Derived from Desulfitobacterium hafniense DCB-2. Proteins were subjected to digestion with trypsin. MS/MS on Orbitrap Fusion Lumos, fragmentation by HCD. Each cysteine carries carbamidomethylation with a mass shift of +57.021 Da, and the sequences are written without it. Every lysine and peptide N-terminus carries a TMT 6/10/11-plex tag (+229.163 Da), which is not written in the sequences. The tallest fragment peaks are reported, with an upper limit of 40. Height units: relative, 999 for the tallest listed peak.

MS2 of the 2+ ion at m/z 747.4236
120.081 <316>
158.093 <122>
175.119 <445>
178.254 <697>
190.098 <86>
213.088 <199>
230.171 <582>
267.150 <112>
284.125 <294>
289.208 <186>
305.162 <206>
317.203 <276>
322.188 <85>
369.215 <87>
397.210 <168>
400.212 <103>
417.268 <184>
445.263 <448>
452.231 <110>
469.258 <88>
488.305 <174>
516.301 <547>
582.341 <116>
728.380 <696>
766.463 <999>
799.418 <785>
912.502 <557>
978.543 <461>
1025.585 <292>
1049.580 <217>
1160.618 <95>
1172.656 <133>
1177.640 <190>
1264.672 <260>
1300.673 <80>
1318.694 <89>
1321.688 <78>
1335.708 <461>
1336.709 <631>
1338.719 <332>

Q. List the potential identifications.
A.
* SQAPDAILFFR - very strong

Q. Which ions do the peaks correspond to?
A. 175.119 [y1], 322.188 [y2], 469.258 [y3], 582.341 [y4], 766.463 [y6], 978.543 [y8], 1049.580 [y9], 1177.640 [y10], 317.203 [b1], 445.263 [b2], 516.301 [b3], 728.380 [b5], 799.418 [b6], 912.502 [b7], 1025.585 [b8], 1172.656 [b9], 158.093 [y1-NH3], 305.162 [y2-NH3], 452.231 [y3-NH3], 1160.618 [y10-NH3], 289.208 [a1], 417.268 [a2], 488.305 [a3], 213.088 [internal PD], 284.125 [internal APD], 397.210 [internal PDAI], 120.081 [imm. F], 230.171 [cleaved tag]

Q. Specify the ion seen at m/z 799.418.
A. At m/z 799.418 the ion is b6, which denotes the first 6 residues (SQAPDA), charge 1+.

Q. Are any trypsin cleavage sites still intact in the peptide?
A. There are none.

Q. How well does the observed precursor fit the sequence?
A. theoretical_mz=747.4193; error=+5.7 ppm.

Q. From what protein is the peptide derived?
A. DNA mismatch repair protein MutS (mutS, Q24X61), residues 26 to 36.